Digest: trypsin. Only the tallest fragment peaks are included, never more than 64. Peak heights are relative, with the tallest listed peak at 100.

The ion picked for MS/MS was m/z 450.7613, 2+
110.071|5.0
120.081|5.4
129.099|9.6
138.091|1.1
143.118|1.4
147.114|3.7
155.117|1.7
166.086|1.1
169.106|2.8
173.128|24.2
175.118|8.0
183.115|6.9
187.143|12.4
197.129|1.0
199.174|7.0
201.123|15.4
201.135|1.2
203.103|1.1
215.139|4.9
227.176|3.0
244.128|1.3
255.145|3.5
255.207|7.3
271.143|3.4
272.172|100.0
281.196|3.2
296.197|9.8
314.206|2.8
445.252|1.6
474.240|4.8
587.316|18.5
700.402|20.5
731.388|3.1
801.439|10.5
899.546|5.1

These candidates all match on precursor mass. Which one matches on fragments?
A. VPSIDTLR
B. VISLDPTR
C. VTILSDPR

C

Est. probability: 99%
Ion assignments:
  175.12 y_1
  272.17 y_2
  474.24 y_4
  587.32 y_5
  700.40 y_6
  801.44 y_7
  201.12 b_2
  314.21 b_3
  255.15 y_2-NH3
  183.12 b_2-H2O
  296.20 b_3-H2O
  173.13 a_2
  187.14 TI-CO internal
  197.13 TI-H2O internal
  215.14 TI internal
  227.18 IL internal